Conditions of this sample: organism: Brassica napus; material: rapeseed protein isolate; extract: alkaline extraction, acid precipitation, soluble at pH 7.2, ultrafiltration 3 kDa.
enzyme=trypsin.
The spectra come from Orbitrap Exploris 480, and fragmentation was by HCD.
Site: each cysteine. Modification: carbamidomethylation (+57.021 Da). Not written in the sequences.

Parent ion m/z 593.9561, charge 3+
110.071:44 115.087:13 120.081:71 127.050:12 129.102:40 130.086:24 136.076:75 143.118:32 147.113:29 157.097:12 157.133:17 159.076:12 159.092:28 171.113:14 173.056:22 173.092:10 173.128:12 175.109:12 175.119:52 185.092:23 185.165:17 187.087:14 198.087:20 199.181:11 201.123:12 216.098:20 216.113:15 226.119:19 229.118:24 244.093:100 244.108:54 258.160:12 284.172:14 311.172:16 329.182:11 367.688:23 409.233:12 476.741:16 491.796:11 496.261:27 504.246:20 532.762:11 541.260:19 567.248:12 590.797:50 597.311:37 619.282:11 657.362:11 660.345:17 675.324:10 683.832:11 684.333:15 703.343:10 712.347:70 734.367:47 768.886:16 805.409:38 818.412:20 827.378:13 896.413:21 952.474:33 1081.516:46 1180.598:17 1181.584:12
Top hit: GDALGWVEFAHTSPHR
Confidence: 99%
Alternative assignments: none
PTMs: none; Formula: C80H114N24O23; Matched intensity: 65%; Neutral mass: 1778.846 Da; Residues the ladder does not order: G1-D2, P14-H15
Explained peaks: 110.071 (H immonium) | 120.081 (F immonium) | 143.118 (int(LG-CO)) | 157.097 (int(SP-CO)) | 159.092 (W immonium) | 171.113 (int(LG)) | 173.056 (b2) | 175.119 (y1) | 185.092 (int(SP)) | 201.123 (int(VE-CO)) | 216.098 (a3) | 216.113 (int(GW-CO)) | 229.118 (int(VE)) | 244.093 (b3) | 244.108 (int(GW)) | 367.688 (y6(2+)) | 409.233 (y3) | 476.741 (y8(2+)) | 496.261 (y4) | 541.260 (y9(2+)) | 590.797 (y10(2+)) | 597.311 (y5) | 675.324 (y11-NH3(2+)) | 683.832 (y11(2+)) | 684.333 (y11(2+) isotope) | 703.343 (y12-H2O(2+)) | 712.347 (y12(2+)) | 734.367 (y6) | 768.886 (y13(2+)) | 805.409 (y7) | 952.474 (y8) | 1081.516 (y9) | 1180.598 (y10)